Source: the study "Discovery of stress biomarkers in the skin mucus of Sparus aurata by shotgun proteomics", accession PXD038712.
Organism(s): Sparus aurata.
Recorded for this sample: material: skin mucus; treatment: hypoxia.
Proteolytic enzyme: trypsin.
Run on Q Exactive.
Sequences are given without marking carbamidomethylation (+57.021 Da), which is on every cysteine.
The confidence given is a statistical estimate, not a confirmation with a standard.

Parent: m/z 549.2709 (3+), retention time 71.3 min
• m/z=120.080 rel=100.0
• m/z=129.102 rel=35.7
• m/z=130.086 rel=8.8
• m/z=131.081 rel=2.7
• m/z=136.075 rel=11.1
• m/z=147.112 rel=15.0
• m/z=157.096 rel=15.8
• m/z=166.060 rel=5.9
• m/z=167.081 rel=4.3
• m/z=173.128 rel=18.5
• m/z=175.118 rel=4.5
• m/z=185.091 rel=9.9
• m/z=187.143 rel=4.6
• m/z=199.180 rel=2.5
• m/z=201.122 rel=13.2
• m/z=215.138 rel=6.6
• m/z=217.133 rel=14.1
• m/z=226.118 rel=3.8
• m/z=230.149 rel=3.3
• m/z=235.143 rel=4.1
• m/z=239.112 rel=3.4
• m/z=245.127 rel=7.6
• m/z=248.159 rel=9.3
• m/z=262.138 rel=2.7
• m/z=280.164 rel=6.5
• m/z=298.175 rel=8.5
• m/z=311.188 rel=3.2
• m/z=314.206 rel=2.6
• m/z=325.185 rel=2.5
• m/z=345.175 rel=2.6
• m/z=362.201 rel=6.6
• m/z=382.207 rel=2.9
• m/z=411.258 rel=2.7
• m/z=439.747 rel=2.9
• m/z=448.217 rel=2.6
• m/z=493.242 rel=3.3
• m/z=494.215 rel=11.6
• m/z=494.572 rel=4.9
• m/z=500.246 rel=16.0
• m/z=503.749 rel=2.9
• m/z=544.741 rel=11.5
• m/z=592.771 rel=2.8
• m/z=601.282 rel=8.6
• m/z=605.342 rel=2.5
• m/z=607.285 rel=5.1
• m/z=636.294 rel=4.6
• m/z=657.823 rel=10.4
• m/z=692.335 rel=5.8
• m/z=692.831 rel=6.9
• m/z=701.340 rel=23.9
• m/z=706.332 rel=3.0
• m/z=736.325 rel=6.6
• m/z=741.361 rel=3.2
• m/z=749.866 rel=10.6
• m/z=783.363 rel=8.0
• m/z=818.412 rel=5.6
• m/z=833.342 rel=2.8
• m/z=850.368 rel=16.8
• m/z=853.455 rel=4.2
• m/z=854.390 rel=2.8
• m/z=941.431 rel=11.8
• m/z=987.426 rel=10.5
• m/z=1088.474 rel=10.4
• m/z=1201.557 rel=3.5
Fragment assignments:
147.112: y1 +K
248.159: y2 +T
362.201: y3 +N
493.242: y4 +M
607.285: y5 +N
736.325: y6 +E
850.368: y7 +N
987.426: y8 +H
494.215: y8^2
1088.474: y9 +T
544.741: y9^2
1201.557: y10 +L
601.282: y10^2
657.823: y11^2 +L
701.340: y12^2 +S
749.866: y13^2 +P
500.246: y13^3
245.127: b2 +FP
129.102: y1-H2O
130.086: y1-NH3
230.149: y2-H2O
345.175: y3-NH3
833.342: y7-NH3
592.771: y10-NH3^2
692.335: y12-H2O^2
692.831: y12-NH3^2
217.133: a2
157.096: int PS-CO
167.081: int PS-H2O
173.128: int SL-CO
185.091: int PS
187.143: int LT-CO
201.122: int SL
215.138: int LT
239.112: int TH
280.164: int PSL-H2O
298.175: int PSL
314.206: int SLL
411.258: int PSLL
120.080: immonium F
Likeliest peptide: FPSLLTHNENMNTK (0.99)
PTMs: none; Error: -1.3 ppm; Matched intensity: 82%; Bond coverage: 13 of 13; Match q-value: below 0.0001; From protein: Ribosomal protein (RPL10A, A0A671YH18); Measured neutral mass: 1644.791 Da; Stretches of unproven order: none